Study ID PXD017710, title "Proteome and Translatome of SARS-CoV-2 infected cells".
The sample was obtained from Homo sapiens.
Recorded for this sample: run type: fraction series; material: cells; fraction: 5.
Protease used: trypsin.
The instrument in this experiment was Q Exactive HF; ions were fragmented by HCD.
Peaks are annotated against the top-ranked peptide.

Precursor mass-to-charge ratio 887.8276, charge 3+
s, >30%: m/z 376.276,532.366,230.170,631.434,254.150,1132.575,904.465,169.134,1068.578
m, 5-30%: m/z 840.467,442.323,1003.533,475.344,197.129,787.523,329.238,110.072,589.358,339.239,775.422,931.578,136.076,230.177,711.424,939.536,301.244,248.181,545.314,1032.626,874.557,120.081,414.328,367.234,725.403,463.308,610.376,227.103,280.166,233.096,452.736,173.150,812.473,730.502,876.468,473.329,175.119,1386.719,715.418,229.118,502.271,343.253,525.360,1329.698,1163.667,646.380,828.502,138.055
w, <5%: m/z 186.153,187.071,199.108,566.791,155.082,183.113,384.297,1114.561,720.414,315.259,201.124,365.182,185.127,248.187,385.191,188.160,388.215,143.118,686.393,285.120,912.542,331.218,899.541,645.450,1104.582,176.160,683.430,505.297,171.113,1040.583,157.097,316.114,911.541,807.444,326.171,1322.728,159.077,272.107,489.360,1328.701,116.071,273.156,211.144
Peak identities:
* 376.276 = y1
* 475.344 = y2
* 532.366 = y3
* 631.434 = y4
* 730.502 = y5
* 787.523 = y6
* 874.557 = y7
* 931.578 = y8
* 1032.626 = y9
* 1163.667 = y10
* 329.238 = b1
* 442.323 = b2
* 589.358 = b3
* 646.380 = b4
* 775.422 = b5
* 904.465 = b6
* 1003.533 = b7
* 1132.575 = b8
* 1328.701 = b10
* 525.360 = b3-CH4SO
* 711.424 = b5-CH4SO
* 840.467 = b6-CH4SO
* 939.536 = b7-CH4SO
* 1068.578 = b8-CH4SO
* 1114.561 = b8-H2O
* 301.244 = a1
* 414.328 = a2
* 876.468 = a6
* 1104.582 = a8
* 143.118 = int. GL-CO
* 157.097 = int. VG
* 159.077 = int. TG
* 169.134 = int. PV-CO
* 171.113 = int. GL
* 187.071 = int. GE
* 197.129 = int. PV
* 199.108 = int. EP-CO
* 201.124 = int. EV-CO
* 227.103 = int. EP
* 229.118 = int. EV
* 233.096 = int. MT
* 254.150 = int. PVG
* 316.114 = int. GEE
* 326.171 = int. VEP
* 367.234 = int. PVGL
* 230.170 = tag ion
Proposed sequence: (+229.16)-VIM(+15.99)GEEVEPVGLMTGSGVVGVK(+229.16) (prob. 99%)
Precursor error: +2.8 ppm
Bonds covered: 19 of 21
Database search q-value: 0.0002
Protein: Multifunctional protein CAD (CAD, P27708)
Position in protein: 1241-1262
Organism: Homo sapiens
Precursor neutral mass: 2660.461 Da
Order taken from the database: P9-V10, G11-L12